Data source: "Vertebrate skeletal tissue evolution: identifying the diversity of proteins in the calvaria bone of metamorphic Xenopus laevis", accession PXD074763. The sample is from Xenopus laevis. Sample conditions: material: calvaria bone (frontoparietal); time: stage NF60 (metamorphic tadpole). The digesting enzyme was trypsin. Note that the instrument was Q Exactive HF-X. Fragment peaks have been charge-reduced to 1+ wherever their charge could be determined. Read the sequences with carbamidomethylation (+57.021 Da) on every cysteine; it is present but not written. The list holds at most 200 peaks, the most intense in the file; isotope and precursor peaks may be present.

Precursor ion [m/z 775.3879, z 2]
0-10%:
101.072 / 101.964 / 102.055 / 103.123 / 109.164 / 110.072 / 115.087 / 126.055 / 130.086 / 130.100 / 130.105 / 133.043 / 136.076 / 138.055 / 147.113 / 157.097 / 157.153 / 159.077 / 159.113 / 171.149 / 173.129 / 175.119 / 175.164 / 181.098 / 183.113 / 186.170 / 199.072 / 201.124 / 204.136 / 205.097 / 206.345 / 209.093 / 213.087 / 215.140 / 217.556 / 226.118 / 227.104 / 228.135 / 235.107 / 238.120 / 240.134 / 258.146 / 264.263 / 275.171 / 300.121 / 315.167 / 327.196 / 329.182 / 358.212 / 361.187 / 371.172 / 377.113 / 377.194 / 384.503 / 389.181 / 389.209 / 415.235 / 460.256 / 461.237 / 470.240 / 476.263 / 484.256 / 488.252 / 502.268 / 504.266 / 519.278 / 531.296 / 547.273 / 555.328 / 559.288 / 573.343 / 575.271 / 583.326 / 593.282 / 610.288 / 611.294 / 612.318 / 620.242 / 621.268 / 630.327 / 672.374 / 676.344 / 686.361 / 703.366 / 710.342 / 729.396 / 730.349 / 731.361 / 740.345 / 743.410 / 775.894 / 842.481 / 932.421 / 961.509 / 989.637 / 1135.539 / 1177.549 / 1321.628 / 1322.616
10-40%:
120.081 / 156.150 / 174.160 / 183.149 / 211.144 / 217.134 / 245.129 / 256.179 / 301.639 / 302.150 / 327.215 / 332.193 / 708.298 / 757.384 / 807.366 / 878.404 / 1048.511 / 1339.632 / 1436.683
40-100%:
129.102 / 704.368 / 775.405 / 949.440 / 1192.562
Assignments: [(147.113, "y1 +K"), (275.171, "y2 +Q"), (332.193, "y3 +G"), (461.237, "y4 +E"), (621.268, "y5 +C"), (708.298, "y6 +S"), (807.366, "y7 +V"), (878.404, "y8 +A"), (949.440, "y9 +A"), (1048.511, "y10 +V"), (1135.539, "y11 +S"), (1192.562, "y12 +G"), (1339.632, "y13 +F"), (1436.683, "y14 +P"), (211.144, "b2 +LP"), (358.212, "b3 +F"), (415.235, "b4 +G"), (502.268, "b5 +S"), (672.374, "b7 +VA"), (743.410, "b8 +A"), (842.481, "b9 +V"), (129.102, "y1-H2O"), (130.086, "y1-NH3"), (258.146, "y2-NH3"), (315.167, "y3-NH3"), (932.421, "y9-NH3"), (1321.628, "y13-H2O"), (484.256, "b5-H2O"), (583.326, "b6-H2O"), (183.149, "a2"), (205.097, "internal-FG"), (217.134, "internal-PF-CO"), (245.129, "internal-PF"), (302.150, "internal-PFG"), (329.182, "internal-SVAA"), (377.113, "internal-SCE"), (389.181, "internal-PFGS"), (488.252, "internal-PFGSV"), (559.288, "internal-PFGSVA"), (101.072, "imm(Q)"), (102.055, "imm(E)"), (120.081, "imm(F)"), (133.043, "imm(C(cam))"), (130.105, "y1-H2O M+1")]
Shortlist:
#1 LPFGSVAAVSCEGQK, high, 99%
Mods: only the fixed ones | Precursor mass error: +0.4 ppm | Share of listed intensity explained: 56% | Bonds covered: 14 of 14 | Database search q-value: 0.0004 | Protein's organism: Xenopus laevis | Precursor neutral mass: 1548.761 Da